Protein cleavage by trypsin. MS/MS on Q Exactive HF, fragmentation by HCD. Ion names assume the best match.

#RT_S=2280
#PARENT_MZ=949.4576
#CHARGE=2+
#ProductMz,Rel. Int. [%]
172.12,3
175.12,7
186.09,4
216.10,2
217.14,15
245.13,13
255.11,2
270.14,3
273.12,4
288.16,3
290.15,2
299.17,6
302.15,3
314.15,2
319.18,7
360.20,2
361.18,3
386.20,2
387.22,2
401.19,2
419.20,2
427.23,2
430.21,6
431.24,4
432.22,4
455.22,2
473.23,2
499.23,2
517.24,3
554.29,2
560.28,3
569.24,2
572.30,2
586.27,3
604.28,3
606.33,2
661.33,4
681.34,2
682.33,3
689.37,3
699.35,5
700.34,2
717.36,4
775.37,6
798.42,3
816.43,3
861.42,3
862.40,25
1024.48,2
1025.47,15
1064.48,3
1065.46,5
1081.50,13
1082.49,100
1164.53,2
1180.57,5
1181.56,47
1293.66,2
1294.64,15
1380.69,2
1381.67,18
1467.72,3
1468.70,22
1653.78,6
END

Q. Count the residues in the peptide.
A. The peptide has 18 residues.

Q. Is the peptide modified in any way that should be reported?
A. Yes. Modification(s): deamidation on N17.

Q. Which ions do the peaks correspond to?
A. y(1) at 175.12, y(2) at 290.15, y(3) at 361.18, y(4) at 432.22, y(5) at 560.28, y(6) at 661.33, y(7) at 775.37, y(8) at 862.40, y(9) at 1025.47, y(10) at 1082.49, y(11) at 1181.56, y(12) at 1294.64, y(13) at 1381.67, y(14) at 1468.70, y(16) at 1653.78, b(2) at 245.13, b(3) at 302.15, b(4) at 430.21, b(5) at 517.24, b(6) at 604.28, b(7) at 717.36, b(8) at 816.43, y(2)-17 at 273.12, y(10)-18 at 1064.48, y(10)-17 at 1065.46, y(11)-17 at 1164.53, b(5)-18 at 499.23, b(6)-18 at 586.27, b(7)-18 at 699.35, b(7)-17 at 700.34, b(8)-18 at 798.42, a(2) at 217.14, a(7) at 689.37, int GQ at 186.09, int QS at 216.10, int SSL-18 at 270.14, int SSL at 288.16, int LGQ at 299.17, int LGQS at 386.20, int SSLV at 387.22

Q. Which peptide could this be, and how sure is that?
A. MLGQSSLVGYSNTQAAN[Deamidated]R - 0.98

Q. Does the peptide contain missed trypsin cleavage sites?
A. Missed cleavages: none.

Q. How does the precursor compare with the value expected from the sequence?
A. The mass error is +0.4 ppm, as the calculated m/z is 949.4573.

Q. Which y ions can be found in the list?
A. y1, y2, y3, y4, y5, y6, y7, y8, y9, y10, y11, y12, y13, y14 and y16.